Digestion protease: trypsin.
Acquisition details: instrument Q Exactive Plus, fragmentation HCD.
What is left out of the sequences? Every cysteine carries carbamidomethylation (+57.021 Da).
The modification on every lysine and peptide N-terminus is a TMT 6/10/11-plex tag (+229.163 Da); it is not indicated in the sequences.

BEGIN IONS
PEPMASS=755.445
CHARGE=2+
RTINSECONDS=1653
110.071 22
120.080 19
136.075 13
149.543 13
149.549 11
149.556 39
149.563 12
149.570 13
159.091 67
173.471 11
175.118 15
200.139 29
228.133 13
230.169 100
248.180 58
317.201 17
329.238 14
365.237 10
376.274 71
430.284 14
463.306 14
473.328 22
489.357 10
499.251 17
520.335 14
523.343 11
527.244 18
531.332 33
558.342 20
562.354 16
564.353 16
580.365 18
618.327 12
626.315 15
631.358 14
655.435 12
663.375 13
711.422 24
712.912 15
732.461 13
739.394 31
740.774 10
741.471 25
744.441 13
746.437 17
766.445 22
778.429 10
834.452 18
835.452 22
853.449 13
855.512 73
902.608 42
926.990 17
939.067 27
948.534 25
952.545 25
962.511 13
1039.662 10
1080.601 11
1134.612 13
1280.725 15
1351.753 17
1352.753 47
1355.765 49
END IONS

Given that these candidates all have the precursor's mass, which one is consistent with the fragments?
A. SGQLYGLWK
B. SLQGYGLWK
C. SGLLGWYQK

Best fit: B
For the b and y ions, the match counts are 8 for A, 12 for B and 3 for C.

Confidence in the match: 0.99
Peak assignments: tag ion at 230.169, y1 at 376.274, immonium W at 159.091, b7 at 948.534, y6 at 952.545, b6 at 835.452, b3 at 558.342, b1 at 317.201, prec-H2O++ at 746.437, y2 at 562.354, b2 at 430.284, y4 at 732.461, b8 at 1134.612, immonium Y at 136.075, y7 at 1080.601, b5 at 778.429